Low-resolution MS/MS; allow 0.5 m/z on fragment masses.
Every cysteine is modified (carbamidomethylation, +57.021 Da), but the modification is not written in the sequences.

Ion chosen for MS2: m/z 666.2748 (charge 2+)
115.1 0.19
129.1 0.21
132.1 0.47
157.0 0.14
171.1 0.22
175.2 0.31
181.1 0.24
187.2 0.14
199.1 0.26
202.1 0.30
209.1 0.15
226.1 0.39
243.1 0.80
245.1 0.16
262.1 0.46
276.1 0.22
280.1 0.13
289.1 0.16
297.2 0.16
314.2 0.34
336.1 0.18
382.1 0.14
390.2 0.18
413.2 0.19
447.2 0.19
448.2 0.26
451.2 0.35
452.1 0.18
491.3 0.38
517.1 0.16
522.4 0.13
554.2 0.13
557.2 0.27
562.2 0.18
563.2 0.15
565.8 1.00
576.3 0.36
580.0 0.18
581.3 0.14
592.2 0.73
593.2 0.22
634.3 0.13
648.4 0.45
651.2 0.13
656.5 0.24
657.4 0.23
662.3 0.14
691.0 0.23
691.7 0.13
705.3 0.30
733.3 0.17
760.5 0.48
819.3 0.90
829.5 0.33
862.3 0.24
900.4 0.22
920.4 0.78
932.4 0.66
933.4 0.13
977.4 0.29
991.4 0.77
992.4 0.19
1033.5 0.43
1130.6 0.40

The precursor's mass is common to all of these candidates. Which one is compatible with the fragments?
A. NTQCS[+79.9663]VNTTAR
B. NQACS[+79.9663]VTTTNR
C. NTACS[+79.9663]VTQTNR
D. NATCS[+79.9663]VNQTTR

Option B. Count of matched b and y ions: 3 for A, 8 for B, 4 for C and 3 for D.

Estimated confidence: firm, 99%
Identified fragments: y1 at 175.2; b2-NH3 at 226.1; b2 at 243.1; y2 at 289.1; b3-NH3 at 297.2; b3 at 314.2; y3 at 390.2; y4 at 491.3; y5 at 592.2; y5 iso1 at 593.2; y7-H3PO4 at 760.5; y8-H3PO4 at 920.4; y9-H3PO4 at 991.4; y9-H3PO4 iso1 at 992.4